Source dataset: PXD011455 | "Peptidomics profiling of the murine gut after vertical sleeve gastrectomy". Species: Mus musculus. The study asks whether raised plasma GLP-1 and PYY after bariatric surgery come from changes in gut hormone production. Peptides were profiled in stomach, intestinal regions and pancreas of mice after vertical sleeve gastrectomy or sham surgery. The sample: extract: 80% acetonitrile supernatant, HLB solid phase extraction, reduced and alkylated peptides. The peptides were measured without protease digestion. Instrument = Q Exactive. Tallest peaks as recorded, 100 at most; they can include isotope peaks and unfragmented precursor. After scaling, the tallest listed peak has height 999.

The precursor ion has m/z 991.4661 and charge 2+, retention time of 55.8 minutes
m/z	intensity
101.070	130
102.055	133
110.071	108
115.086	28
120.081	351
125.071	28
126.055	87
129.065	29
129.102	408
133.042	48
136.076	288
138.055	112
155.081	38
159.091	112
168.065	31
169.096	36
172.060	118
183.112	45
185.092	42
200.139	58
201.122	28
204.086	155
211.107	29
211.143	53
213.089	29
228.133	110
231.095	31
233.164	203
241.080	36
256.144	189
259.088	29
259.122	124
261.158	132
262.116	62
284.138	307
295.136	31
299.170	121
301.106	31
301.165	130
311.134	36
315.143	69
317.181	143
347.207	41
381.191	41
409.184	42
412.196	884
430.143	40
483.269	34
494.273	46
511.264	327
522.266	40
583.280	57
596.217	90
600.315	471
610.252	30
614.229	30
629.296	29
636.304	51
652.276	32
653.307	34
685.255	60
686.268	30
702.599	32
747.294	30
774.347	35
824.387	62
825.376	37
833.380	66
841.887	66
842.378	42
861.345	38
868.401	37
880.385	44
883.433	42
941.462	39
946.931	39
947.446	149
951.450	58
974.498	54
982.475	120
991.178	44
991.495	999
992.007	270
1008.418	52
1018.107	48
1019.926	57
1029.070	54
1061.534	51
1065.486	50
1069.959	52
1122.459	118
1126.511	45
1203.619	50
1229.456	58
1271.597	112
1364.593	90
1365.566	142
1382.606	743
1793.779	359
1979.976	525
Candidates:
* IFGGFNC(cam)EKNSQPWQVA, secure, 99%
PTMs: carbamidomethylation on C7 | Backbone bonds with an ion: 7 of 16 | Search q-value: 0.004 | Residues the ladder does not order: I1-F2, G3-F5, C7-Q12, P13-W14
Ion assignments:
imm. Q 101.07
imm. E 102.06
imm. F 120.08
imm. C(cam) 133.04
imm. W 159.09
a2 233.16
b2 261.16
internal-FGG 262.12
y3-H2O 299.17
y3 317.18
internal-FGGF 409.18
internal-QPW 412.20
a5 494.27
internal-PWQV 511.26
b5 522.27
y5-NH3 583.28
y5 600.32
b6 636.30
b14^2 833.38
b16^2 946.93
prec-H2O^2 982.48
b12-H2O 1364.59
b12-NH3 1365.57
b12 1382.61
b15 1793.78